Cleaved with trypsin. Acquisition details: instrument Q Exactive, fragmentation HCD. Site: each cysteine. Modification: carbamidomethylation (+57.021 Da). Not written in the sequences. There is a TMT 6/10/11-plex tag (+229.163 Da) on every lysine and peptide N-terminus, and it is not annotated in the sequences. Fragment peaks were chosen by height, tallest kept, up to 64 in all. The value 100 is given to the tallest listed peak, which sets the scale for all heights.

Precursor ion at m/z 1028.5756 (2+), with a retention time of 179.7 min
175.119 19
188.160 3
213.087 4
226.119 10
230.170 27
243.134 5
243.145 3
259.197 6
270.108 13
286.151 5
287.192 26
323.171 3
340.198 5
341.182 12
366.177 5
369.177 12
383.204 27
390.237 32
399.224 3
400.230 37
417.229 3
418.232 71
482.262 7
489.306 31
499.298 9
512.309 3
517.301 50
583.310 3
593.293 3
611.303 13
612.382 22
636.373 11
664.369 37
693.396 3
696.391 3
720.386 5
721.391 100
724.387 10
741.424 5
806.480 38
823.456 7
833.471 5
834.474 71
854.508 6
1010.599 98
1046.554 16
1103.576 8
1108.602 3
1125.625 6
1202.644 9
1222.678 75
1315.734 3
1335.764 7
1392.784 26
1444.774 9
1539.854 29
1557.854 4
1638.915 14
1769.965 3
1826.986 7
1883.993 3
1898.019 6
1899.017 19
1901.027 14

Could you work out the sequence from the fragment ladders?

Precursor m/z 1028.5756 at 2+ works out to 2055.137 Da neutral mass.

Stepping through the y ions from the C-terminus, beginning from water plus a proton (19.018):
y1 175.119: +156.101 = R
y3 400.230: +225.111 = a mass that would fit P + Q
y4 499.298: +99.068 = V
y5 612.382: +113.084 = L/I
y6 741.424: +129.042 = E
y7 854.508: +113.084 = L/I
y ion 1010.599: +156.091 = a mass that would fit R, or G + V
y ion 1125.625: +115.026 = D
y ion 1222.678: +97.053 = P
y ion 1335.764: +113.086 = L/I
y ion 1392.784: +57.020 = G
y ion 1539.854: +147.070 = F
y ion 1638.915: +99.061 = V
y ion 1769.965: +131.050 = M
What is left from the last y ion to MH+: 286.18 = G with the terminal +229.16

The b series is read from the N-terminus and starts from a proton (1.007):
b1 287.192: +286.185 = G with the terminal +229.16
b2 418.232: +131.040 = M
b3 517.301: +99.069 = V
b4 664.369: +147.068 = F
b5 721.391: +57.022 = G
b6 834.474: +113.083 = L/I
b8 1046.554: +212.080 = a mass that would fit D + P
b9 1103.576: +57.022 = G
b10 1202.644: +99.068 = V
b11 1315.734: +113.090 = L/I
b12 1444.774: +129.040 = E
b13 1557.854: +113.080 = L/I

These steps get as far as GMVFGLPDGVLELV(225.111 Da)R, leaving the gaps open. Each L may be isoleucine.

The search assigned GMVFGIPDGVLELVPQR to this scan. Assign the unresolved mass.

Gap 225.111 -> PQ (225.111)
Peptide mass: 2055.139 Da (calculated).

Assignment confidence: 0.99
Explained peaks:
721.391  b5
1010.599  y9
1222.678  y11
834.474  b6
418.232  b2
517.301  b3
806.480  a6
400.230  y3
664.369  b4
390.237  a2
489.306  a3
1539.854  y14
230.170  intact tag
383.204  y3-NH3
287.192  b1
1392.784  y13
612.382  y5
175.119  y1
1046.554  b8
1638.915  y15
611.303  PDGVLE internal
270.108  PDG internal
369.177  PDGV internal
636.373  a4
226.119  PQ internal
1444.774  b12
499.298  y4
1202.644  b10
1103.576  b9
1335.764  y12
482.262  PDGVL internal
854.508  y7
259.197  a1
1125.625  y10
741.424  y6
243.134  LE internal
286.151  y2-NH3
213.087  PD internal
1557.854  b13
1769.965  y16
399.224  GVLE internal
1315.734  b11
1108.602  y10-NH3
693.396  a5